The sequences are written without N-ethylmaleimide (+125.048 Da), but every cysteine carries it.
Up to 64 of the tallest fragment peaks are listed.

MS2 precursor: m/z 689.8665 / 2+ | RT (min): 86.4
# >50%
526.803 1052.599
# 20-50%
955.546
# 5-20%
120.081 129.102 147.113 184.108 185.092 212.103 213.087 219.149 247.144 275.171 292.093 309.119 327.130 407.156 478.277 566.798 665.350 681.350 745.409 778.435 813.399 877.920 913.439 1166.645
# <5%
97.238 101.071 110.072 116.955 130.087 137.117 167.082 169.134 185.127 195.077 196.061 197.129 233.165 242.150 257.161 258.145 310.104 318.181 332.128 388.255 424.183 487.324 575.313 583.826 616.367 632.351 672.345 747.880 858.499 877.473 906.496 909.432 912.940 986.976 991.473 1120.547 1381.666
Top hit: DPNPPIEEVIQK
Confidence: confident
Alternatives: nothing close
Formula: C61H99N15O21 | Mass error: +3.2 ppm | Source protein: Importin subunit alpha (Kap-alpha1, O76521) | Residues: 125-136 | Species: Drosophila melanogaster
Labelled peaks: {"y1": 147.113, "y2": 275.171, "y3": 388.255, "y4": 487.324, "y5": 616.367, "y6": 745.409, "y7": 858.499, "y8": 955.546, "y8++": 478.277, "y9": 1052.599, "y9++": 526.803, "y10": 1166.645, "y10++": 583.826, "y11++": 632.351, "b2": 213.087, "b3": 327.130, "b4": 424.183, "b9": 991.473, "y1-H2O": 129.102, "y1-NH3": 130.087, "y2-H2O": 257.161, "y2-NH3": 258.145, "y10-NH3++": 575.313, "b2-H2O": 195.077, "b3-H2O": 309.119, "b3-NH3": 310.104, "b4-NH3": 407.156, "a2": 185.092, "precursor-NH3++": 681.350, "internal-PN-CO": 184.108, "internal-PN": 212.103, "internal-IQ": 242.150, "internal-PPIEEV": 665.350, "imm(Q)": 101.071}

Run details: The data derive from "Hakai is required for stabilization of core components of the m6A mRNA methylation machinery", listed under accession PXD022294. The sample comes from Drosophila melanogaster. Conditions of this sample: strain: S2R+; material: cells; silac mix: Hakai knockdown (heavy) vs lacZ control knockdown (light), forward. Protein cleavage by trypsin. Instrument: Q Exactive Plus; fragmentation: HCD.